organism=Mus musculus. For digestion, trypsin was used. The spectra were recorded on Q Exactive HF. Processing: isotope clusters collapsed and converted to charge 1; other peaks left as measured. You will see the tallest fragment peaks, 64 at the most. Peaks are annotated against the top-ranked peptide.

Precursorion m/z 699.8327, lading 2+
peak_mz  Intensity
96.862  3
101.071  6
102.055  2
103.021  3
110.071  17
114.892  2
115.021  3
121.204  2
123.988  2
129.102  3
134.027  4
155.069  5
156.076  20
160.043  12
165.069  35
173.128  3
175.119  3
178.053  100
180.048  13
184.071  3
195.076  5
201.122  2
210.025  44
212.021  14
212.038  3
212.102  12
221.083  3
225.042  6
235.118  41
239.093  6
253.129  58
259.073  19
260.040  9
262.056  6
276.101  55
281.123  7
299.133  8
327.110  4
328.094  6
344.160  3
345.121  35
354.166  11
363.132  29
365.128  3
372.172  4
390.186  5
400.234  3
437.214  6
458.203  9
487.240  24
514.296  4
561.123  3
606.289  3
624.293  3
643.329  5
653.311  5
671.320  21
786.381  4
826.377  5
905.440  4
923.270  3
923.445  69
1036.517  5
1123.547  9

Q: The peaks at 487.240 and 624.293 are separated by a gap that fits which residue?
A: The gap is 137.053, which matches histidine (H), residue mass 137.059.

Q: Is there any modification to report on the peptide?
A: Yes. What should be reported: oxidation on M1.

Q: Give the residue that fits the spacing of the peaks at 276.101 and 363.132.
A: For a gap of 87.031, the match is serine (S), with residue mass 87.032.

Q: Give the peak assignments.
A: 156.076 = y(1), 253.129 = y(2), 390.186 = y(3), 487.240 = y(4), 624.293 = y(5), 923.445 = y(8), 276.101 = b(2), 363.132 = b(3), 235.118 = y(2)-H2O, 905.440 = y(8)-H2O, 212.102 = b(2)-CH4SO, 259.073 = b(2)-NH3, 299.133 = b(3)-CH4SO, 345.121 = b(3)-H2O, 458.203 = b(4)-H2O, 173.128 = int. SL-CO, 201.122 = int. SL, 437.214 = int. PTTH, 671.320 = int. PTTHPH, 101.071 = Q immonium, 110.071 = H immonium

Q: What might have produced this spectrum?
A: M[+15.9949]QSLPTTHPHPH
Confidence: 0.99
Not ruled out: none

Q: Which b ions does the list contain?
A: b2 and b3.

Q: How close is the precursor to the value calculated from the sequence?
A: The calculated m/z equals 699.8328; accordingly, the error equals -0.1 ppm.

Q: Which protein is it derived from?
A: Nuclear transition protein 2 (Tnp2, P11378), residues 5 to 16.